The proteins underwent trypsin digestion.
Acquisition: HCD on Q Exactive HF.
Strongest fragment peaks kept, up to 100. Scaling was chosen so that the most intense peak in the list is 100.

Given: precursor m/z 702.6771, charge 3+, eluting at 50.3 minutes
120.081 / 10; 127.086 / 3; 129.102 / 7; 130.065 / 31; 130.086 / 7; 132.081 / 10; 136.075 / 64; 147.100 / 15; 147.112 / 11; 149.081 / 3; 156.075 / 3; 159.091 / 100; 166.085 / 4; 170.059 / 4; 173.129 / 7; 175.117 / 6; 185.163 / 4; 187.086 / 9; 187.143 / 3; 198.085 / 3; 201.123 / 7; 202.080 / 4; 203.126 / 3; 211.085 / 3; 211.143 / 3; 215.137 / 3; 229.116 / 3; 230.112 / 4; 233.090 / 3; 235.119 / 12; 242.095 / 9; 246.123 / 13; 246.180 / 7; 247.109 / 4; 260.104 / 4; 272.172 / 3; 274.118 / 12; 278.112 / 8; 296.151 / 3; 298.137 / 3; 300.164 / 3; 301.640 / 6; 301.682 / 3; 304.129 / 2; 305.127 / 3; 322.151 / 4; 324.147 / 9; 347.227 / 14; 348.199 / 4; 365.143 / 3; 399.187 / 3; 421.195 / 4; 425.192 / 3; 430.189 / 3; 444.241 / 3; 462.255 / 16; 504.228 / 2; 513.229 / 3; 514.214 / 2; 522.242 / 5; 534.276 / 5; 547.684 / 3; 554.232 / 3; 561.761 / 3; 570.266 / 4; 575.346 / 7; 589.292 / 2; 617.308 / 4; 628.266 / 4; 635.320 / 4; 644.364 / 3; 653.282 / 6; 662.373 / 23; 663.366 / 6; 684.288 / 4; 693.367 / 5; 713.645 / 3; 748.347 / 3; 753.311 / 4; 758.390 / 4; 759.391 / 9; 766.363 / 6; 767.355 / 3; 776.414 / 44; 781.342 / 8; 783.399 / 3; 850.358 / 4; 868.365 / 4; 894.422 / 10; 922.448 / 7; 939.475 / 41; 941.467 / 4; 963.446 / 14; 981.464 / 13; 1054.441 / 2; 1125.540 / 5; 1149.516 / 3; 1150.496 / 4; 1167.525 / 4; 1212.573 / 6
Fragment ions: 147.11 y1, 246.18 y2, 347.23 y3, 462.26 y4, 575.35 y5, 662.37 y6, 776.41 y7, 939.48 y8, 1125.54 y9, 1212.57 y10, 211.14 b2, 348.20 b3, 534.28 b4, 635.32 b5, 766.36 b6, 894.42 b7, 981.46 b8, 1167.53 b9, 129.10 y1-H2O, 130.09 y1-NH3, 444.24 y4-H2O, 644.36 y6-H2O, 758.39 y7-H2O, 759.39 y7-NH3, 922.45 y8-NH3, 617.31 b5-H2O, 748.35 b6-H2O, 963.45 b8-H2O, 1149.52 b9-H2O, 1150.50 b9-NH3, 173.13 int SI-CO, 201.12 int SI, 202.08 int NS, 229.12 int ID, 235.12 int PH, 246.12 int SW-CO, 260.10 int MQ, 274.12 int SW, 278.11 int YN, 365.14 int YNS, 421.20 int PHW, 425.19 int HWT, 430.19 int NSID, 522.24 int PHWT, 653.28 int PHWTM, 781.34 int PHWTMQ, 136.08 immonium Y, 159.09 immonium W
Putative peptide: IPHWTMQSWYNSIDTVK (confidence 99%)
Chemical formula: C97H140N24O27S
Monoisotopic mass: 2105.0040 Da
Share of listed intensity explained: 70%
Bond coverage: 15 of 16
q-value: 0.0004
Precursor neutral mass: 2105.009 Da